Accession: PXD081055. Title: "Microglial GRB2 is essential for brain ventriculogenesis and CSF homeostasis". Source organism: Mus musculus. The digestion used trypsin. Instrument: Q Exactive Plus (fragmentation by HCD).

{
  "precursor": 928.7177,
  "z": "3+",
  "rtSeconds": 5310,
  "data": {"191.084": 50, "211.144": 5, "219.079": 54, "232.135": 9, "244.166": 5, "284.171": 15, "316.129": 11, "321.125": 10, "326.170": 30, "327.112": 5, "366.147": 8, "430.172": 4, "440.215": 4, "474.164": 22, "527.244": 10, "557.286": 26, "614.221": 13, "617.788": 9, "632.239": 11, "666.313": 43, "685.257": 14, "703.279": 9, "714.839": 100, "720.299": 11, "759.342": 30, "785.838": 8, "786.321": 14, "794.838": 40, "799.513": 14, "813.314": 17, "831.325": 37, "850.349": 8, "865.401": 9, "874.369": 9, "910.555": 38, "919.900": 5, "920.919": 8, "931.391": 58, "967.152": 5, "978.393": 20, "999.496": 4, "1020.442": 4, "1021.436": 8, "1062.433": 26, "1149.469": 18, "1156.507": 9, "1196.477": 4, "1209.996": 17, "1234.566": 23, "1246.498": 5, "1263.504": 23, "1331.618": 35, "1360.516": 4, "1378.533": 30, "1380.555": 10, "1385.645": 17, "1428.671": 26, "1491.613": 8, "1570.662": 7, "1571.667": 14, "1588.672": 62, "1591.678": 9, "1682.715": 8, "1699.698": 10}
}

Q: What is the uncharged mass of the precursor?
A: Neutral mass: 2783.131 Da; formula: (m/z − 1.00728) × 3.

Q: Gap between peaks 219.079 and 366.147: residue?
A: The gap comes to 147.068. The residue that fits is phenylalanine (F), residue mass 147.068.

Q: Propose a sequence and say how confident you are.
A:
- SMFPSC[Carbamidomethyl]EGTAQPLDNSMGDSDC[Carbamidomethyl]LHK: 99%

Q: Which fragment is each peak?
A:
- 284.17: y2 +HK
- 557.29: y4 +C[Carbamidomethyl]L
- 759.34: y6 +SD
- 874.37: y7 +D
- 931.39: y8 +G
- 1062.43: y9 +M
- 1149.47: y10 +S
- 1263.50: y11 +N
- 1378.53: y12 +D
- 1491.61: y13 +L
- 1588.67: y14 +P
- 794.84: y14^2
- 1210.00: y22^2
- 219.08: b2 +SM
- 366.15: b3 +F
- 1196.48: b11
- 1360.52: y12-H2O
- 1570.66: y14-H2O
- 785.84: y14-H2O^2
- 786.32: y14-NH3^2
- 1699.70: y15-NH3
- 850.35: y15-NH3^2
- 191.08: a2
- 211.14: int(PL)
- 326.17: int(PLD)
- 440.22: int(PLDN)
- 474.16: int(PSC[Carbamidomethyl]E)
- 527.24: int(PLDNS)